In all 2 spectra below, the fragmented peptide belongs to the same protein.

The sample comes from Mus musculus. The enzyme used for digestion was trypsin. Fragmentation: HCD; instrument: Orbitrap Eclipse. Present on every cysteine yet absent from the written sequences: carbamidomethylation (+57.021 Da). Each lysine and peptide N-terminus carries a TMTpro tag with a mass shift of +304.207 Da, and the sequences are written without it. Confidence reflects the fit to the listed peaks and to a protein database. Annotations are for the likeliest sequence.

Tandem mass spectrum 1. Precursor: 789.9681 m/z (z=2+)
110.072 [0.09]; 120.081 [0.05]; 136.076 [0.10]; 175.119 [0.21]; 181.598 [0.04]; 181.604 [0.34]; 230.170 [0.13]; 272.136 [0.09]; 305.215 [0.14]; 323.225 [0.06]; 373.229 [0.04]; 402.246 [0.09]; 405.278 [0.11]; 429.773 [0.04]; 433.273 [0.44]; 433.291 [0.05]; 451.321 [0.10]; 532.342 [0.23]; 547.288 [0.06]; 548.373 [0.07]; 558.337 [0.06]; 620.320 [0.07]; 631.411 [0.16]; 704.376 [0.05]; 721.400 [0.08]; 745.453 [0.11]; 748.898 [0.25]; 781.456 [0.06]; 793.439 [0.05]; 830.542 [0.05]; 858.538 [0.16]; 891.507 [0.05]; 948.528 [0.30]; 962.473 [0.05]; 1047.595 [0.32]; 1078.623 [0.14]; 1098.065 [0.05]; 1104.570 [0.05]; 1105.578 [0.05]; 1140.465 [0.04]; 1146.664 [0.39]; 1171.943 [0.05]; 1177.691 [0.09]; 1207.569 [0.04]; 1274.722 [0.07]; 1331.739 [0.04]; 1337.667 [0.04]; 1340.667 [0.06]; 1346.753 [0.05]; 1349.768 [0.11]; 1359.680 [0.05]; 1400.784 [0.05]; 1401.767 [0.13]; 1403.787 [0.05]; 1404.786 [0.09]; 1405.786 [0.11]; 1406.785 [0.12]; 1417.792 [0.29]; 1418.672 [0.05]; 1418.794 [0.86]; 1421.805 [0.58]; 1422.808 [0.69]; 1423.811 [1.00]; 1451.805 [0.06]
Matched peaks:
136.076 imm Y
175.119 y1
272.136 y2-NH3
305.215 whole tag
402.246 y3
405.278 a1
433.273 b1
532.342 b2
558.337 y5
631.411 b3
704.376 y6-NH3
721.400 y6
745.453 b5
781.456 parent-NH3++
830.542 a6
858.538 b6
891.507 y8
948.528 y9
1047.595 y10
1078.623 b8
1146.664 y11
1177.691 b9
Likeliest peptide: QVVGGIYGVLNR
Estimated probability: 0.99

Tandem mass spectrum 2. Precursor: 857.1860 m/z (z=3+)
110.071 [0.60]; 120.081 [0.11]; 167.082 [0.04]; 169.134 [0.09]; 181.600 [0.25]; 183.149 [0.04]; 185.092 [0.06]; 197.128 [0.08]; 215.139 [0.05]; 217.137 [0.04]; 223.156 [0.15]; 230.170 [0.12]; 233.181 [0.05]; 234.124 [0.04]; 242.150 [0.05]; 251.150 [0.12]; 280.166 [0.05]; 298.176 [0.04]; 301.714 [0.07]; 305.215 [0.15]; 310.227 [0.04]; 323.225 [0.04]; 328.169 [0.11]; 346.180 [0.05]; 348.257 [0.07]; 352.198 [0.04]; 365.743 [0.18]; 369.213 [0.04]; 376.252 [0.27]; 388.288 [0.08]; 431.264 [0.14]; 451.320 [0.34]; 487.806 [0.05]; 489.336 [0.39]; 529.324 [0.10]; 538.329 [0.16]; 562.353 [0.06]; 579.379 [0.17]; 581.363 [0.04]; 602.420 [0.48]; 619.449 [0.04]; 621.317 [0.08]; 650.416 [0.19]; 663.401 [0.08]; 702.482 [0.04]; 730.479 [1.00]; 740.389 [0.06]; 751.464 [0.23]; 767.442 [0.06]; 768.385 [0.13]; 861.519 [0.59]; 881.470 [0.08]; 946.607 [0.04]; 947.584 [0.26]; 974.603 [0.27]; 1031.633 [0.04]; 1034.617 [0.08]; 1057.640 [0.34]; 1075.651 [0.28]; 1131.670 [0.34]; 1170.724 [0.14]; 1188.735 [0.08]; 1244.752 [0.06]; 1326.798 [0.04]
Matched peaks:
110.071 imm H
167.082 PS-H2O internal
169.134 PV-CO internal
185.092 PS internal
197.128 PV internal
215.139 IT internal
223.156 IH-CO internal
242.150 LQ internal
251.150 IH internal
280.166 LPS-H2O internal
298.176 LPS internal
305.215 whole tag
328.169 MIT-H2O internal
346.180 MIT internal
348.257 a1
352.198 TIH internal
369.213 PVTA internal
376.252 b1
451.320 y1
489.336 b2
562.353 y2-NH3
579.379 y2
602.420 b3
650.416 y3
663.401 b9++
702.482 a4
730.479 b4
751.464 y4
861.519 b5
946.607 a6
947.584 y6
974.603 b6
1034.617 y7
1057.640 b7-H2O
1075.651 b7
1131.670 y8
1170.724 b8-H2O
1188.735 b8
1244.752 y9
Likeliest peptide: ALLQMITIHLPSPVTAQK
Estimated probability: 0.99

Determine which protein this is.
Elongation factor 2 (Eef2, P58252).

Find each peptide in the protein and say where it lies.
ALLQMITIHLPSPVTAQK (349-366), QVVGGIYGVLNR (754-765).

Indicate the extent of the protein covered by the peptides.
Residues covered: 30; residues in the protein: 858; coverage: 3%.